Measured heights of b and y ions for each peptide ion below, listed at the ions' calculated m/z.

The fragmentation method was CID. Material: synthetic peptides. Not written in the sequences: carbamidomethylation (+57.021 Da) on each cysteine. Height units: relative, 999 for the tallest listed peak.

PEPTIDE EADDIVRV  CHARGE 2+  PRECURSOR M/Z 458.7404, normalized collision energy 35
201.087, 30 b2 | 274.187, 979 y2 | 316.114, 20 b3 |
358.701, 90 y6^2 | 373.256, 999 y3 | 394.219, 10 y7^2 |
400.201, 220 b7^2 | 431.141, 80 b4 | 486.340, 190 y4 |
544.225, 60 b5 | 601.367, 80 y5 | 643.293, 30 b6 |
716.394, 90 y6 | 799.394, 50 b7

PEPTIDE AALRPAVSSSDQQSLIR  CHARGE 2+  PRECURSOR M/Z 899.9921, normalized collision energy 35
401.287, 10 y3 | 412.267, 140 b4 | 488.319, 20 y4 |
528.278, 10 b11^2 | 580.357, 20 b6 | 616.378, 40 y5 |
656.336, 30 b13^2 | 679.425, 70 b7 | 694.362, 40 y13^2 |
699.852, 40 b14^2 | 744.436, 859 y6 | 756.394, 30 b15^2 |
766.457, 50 b8 | 772.413, 50 y14^2 | 828.955, 40 y15^2 |
853.489, 20 b9 | 859.463, 40 y7 | 864.474, 40 y16^2 |
940.521, 20 b10 | 946.495, 30 y8 | 1033.527, 40 y9 |
1055.548, 999 b11 | 1120.559, 180 y10 | 1183.607, 70 b12 |
1219.628, 50 y11 | 1290.665, 20 y12 | 1311.665, 40 b13 |
1387.718, 460 y13 | 1398.697, 20 b14 | 1511.781, 40 b15 |
1624.865, 70 b16

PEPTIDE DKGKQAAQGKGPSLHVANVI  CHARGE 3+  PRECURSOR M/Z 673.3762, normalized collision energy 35
429.246, 100 b4 | 506.780, 700 b10^2 | 535.291, 700 b11^2 |
652.378, 300 y6 | 731.412, 100 y15^2 | 752.405, 700 b15^2 |
795.442, 200 y16^2 | 801.939, 700 b16^2 | 827.437, 200 b8 |
837.458, 600 b17^2 | 859.489, 100 y17^2 | 888.000, 800 y18^2 |
894.479, 999 b18^2 | 944.013, 700 b19^2 | 949.547, 200 y9 |
1006.568, 300 y10

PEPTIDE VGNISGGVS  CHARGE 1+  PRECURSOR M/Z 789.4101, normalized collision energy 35
271.140, 18 b3 | 384.224, 70 b4 | 406.193, 53 y5 |
471.256, 70 b5 | 519.277, 35 y6 | 528.278, 70 b6 |
585.299, 70 b7 | 633.320, 35 y7 | 684.367, 999 b8

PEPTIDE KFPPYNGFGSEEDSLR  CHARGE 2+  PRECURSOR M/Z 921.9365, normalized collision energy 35
375.235, 30 y3 | 735.828, 30 y13^2 | 748.347, 30 y6 |
784.355, 999 y14^2 | 804.404, 10 b7 | 857.889, 60 y15^2 |
892.401, 20 y8 | 1096.491, 100 y10 | 1210.533, 10 y11 |
1468.638, 10 b13 | 1470.650, 20 y13 | 1567.702, 20 y14

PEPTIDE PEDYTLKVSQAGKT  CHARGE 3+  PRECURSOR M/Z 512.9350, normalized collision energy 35
227.103, 160 b2 | 248.160, 30 y2 | 305.182, 50 y3 |
342.130, 250 b3 | 345.693, 40 y7^2 | 376.219, 80 y4 |
409.740, 170 y8^2 | 424.213, 30 b7^2 | 466.282, 80 y9^2 |
473.748, 410 b8^2 | 504.278, 250 y5 | 505.193, 70 b4 |
581.293, 70 b10^2 | 591.310, 370 y6 | 598.338, 370 y11^2 |
606.241, 130 b5 | 616.812, 50 b11^2 | 645.322, 160 b12^2 |
655.851, 739 y12^2 | 690.378, 360 y7 | 709.370, 789 b13^2 |
719.325, 320 b6 | 720.372, 999 y13^2 | 818.473, 70 y8 |
847.420, 160 b7 | 931.557, 10 y9 | 946.488, 50 b8 |
1033.520, 20 b9 | 1161.579, 30 b10 | 1232.616, 20 b11 |
1289.637, 30 b12

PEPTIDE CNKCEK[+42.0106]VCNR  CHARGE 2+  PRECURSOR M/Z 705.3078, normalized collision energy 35
275.081, 110 b2 | 289.162, 120 y2 | 346.628, 10 b5^2 |
403.176, 120 b3 | 431.681, 50 b6^2 | 449.193, 839 y3 |
548.261, 390 y4 | 561.230, 20 b8^2 | 563.206, 120 b4 |
568.271, 589 y8^2 | 625.292, 270 y9^2 | 692.249, 220 b5 |
718.366, 410 y5 | 847.409, 500 y6 | 862.355, 150 b6 |
961.423, 300 b7 | 1007.440, 999 y7 | 1121.454, 60 b8 |
1135.535, 130 y8 | 1235.497, 30 b9

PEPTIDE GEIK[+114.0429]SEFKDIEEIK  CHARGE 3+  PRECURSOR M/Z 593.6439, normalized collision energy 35
187.071, 70 b2 | 260.197, 180 y2 | 271.650, 20 b4^2 |
300.155, 40 b3 | 389.239, 30 y3 | 437.748, 80 y7^2 |
511.282, 370 y8^2 | 517.269, 10 b8^2 | 518.282, 100 y4 |
542.293, 120 b4 | 574.783, 460 b9^2 | 575.803, 60 y9^2 |
619.319, 400 y10^2 | 629.325, 20 b5 | 631.366, 110 y5 |
695.846, 60 b11^2 | 740.388, 889 y11^2 | 746.393, 160 y6 |
758.368, 90 b6 | 760.367, 220 b12^2 | 796.930, 999 y12^2 |
816.909, 90 b13^2 | 861.451, 20 y13^2 | 874.488, 20 y7 |
905.436, 40 b7

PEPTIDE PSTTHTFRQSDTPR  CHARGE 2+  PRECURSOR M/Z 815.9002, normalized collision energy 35
272.172, 30 y2 | 373.219, 460 y3 | 464.735, 10 b8^2 |
488.246, 20 y4 | 524.246, 20 b5 | 622.810, 10 y10^2 |
680.318, 10 b12^2 | 703.337, 50 y6 | 723.858, 20 y12^2 |
767.374, 390 y13^2 | 772.362, 40 b7 | 1143.554, 10 b10 |
1258.581, 999 b11 | 1359.629, 20 b12

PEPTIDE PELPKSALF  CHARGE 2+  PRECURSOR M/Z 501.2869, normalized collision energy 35
166.086, 213 y1 | 227.103, 680 b2 | 279.170, 85 y2 |
340.187, 617 b3 | 362.205, 42 b7^2 | 388.239, 42 y7^2 |
418.747, 361 b8^2 | 437.239, 64 y4 | 565.334, 106 y5 |
652.366, 21 b6 | 662.387, 999 y6 | 723.404, 128 b7 |
775.471, 659 y7 | 836.488, 383 b8 | 904.514, 85 y8

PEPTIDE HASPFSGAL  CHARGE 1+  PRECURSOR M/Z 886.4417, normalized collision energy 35
296.135, 30 b3 | 347.193, 30 y4 | 393.188, 10 b4 |
494.261, 30 y5 | 540.257, 60 b5 | 591.314, 869 y6 |
627.289, 130 b6 | 678.346, 599 y7 | 684.310, 280 b7 |
749.383, 30 y8 | 755.347, 999 b8